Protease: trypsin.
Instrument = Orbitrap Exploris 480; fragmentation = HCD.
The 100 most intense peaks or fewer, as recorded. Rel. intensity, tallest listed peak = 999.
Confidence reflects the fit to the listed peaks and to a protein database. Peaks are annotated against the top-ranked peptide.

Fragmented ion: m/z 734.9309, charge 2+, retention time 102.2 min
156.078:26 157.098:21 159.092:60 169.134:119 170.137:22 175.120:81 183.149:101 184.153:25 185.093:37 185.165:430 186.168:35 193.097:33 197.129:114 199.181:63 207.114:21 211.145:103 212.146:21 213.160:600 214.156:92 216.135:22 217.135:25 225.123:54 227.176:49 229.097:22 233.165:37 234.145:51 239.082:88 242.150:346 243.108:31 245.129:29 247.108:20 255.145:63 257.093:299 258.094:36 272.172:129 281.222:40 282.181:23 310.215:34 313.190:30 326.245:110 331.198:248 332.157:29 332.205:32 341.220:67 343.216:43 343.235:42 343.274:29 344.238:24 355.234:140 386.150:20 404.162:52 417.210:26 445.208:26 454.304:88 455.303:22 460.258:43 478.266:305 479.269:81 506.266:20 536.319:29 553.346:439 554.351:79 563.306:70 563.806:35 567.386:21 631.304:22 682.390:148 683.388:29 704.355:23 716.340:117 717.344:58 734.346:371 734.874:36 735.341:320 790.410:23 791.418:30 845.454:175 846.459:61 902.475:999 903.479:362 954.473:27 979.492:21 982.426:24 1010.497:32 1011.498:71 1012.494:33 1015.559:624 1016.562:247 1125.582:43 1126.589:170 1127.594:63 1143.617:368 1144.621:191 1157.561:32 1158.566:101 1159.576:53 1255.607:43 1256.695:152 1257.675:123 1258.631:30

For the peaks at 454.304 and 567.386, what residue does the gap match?
A residue mass of 113.084, that of leucine or isoleucine (L/I), matches the observed gap of 113.082.

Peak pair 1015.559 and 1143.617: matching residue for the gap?
The separation is 128.058, consistent with glutamine (Q) at residue mass 128.059.

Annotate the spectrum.
175.120 y1+ +R, 272.172 y2+ +P, 553.346 y5+ +PLA, 682.390 y6+ +E, 845.454 y7+ +Y, 902.475 y8+ +G, 1015.559 y9+ +L, 1143.617 y10+ +Q, 1256.695 y11+ +I, 213.160 b2+ +VL, 326.245 b3+ +I, 454.304 b4+ +Q, 567.386 b5+ +L, 255.145 y2-NH3+, 536.319 y5-NH3+, 1126.589 y10-NH3+, 563.306 y10-H2O++, 185.165 a2+, 199.181 int LI-CO, 214.156 int IQ-CO, 227.176 int LI, 242.150 int IQ, 282.181 int PLA, 355.234 int LIQ, 186.168 a2+ M+1, 554.351 y5+ M+1, 563.806 y10-H2O++ M+1, 683.388 y6+ M+1, 846.459 y7+ M+1, 903.479 y8+ M+1, 1016.562 y9+ M+1, 1127.594 y10-NH3+ M+1, 1144.621 y10+ M+1

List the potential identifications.
VLIQLGYEPLAPR
Confidence: 0.99
Also possible: none
Likely also present: LPVFGYGFQDPVK, charge 2, m/z 733.89; its peaks: 211.145 b2+, 310.215 b3+, 343.235 y3+, 790.410 y7+, 1010.497 y9+, 1157.561 y10+